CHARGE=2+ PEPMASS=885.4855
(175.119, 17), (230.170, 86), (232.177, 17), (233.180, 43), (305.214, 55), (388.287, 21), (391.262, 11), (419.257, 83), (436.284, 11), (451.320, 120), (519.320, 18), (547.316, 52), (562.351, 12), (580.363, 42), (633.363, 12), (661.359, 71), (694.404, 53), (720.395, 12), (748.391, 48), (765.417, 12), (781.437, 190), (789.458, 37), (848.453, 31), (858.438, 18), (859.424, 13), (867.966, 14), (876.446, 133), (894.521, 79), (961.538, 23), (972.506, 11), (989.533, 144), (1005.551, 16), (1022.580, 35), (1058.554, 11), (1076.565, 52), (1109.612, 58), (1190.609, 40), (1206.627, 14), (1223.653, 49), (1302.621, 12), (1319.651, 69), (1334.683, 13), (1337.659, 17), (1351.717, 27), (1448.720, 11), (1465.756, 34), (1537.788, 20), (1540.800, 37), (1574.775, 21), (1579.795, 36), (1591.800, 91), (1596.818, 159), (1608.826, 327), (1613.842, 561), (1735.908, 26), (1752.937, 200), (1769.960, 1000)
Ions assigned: y1 +K(tmtpro) at 451.320; y2 +E at 580.363; y3 +N at 694.404; y4 +S at 781.437; y5 +I at 894.521; y6 +Q at 1022.580; y7 +S at 1109.612; y8 +N at 1223.653; y9 +Q at 1351.717; b1 +(tmtpro)-N at 419.257; b2 +Q at 547.316; b3 +N at 661.359; b4 +S at 748.391; b5 +Q at 876.446; b6 +I at 989.533; b7 +S at 1076.565; b8 +N at 1190.609; b9 +E at 1319.651; y2-H2O at 562.351; y6-NH3 at 1005.551; y8-NH3 at 1206.627; y9-NH3 at 1334.683; b5-H2O at 858.438; b5-NH3 at 859.424; b6-NH3 at 972.506; b7-H2O at 1058.554; b9-NH3 at 1302.621; a1 at 391.262; a2 at 519.320; a3 at 633.363; a4 at 720.395; a5 at 848.453; a6 at 961.538; precursor at 1769.960; whole tag at 305.214
Likeliest peptide: (tmtpro)-NQNSQISNEK(tmtpro)
Assignment confidence: 99%
PTMs: a TMTpro tag on the N-terminus and a TMTpro tag on K10; Molecular formula: C61[13C]14H126N18[15N]4O26; Calculated mass: 1768.9565 Da; Mass error: -0.0 ppm; Share of listed intensity explained: 59%; Bonds covered: 9 of 9; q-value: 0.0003; Protein's organism: Python bivittatus; Precursor neutral mass: 1768.956 Da; Order not fixed by the main ion series: none

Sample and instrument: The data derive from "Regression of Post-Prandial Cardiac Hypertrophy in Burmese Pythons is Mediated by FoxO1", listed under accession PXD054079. Species: Python bivittatus. Conditions of this sample: material: heart ventricle tissue; mixed: pooled feeding timepoints (TMT multiplex). Proteins were subjected to digestion with trypsin. MS/MS acquired on Q Exactive HF-X. Multiply charged fragments may be listed at their singly charged m/z, since the data were charge-deconvoluted.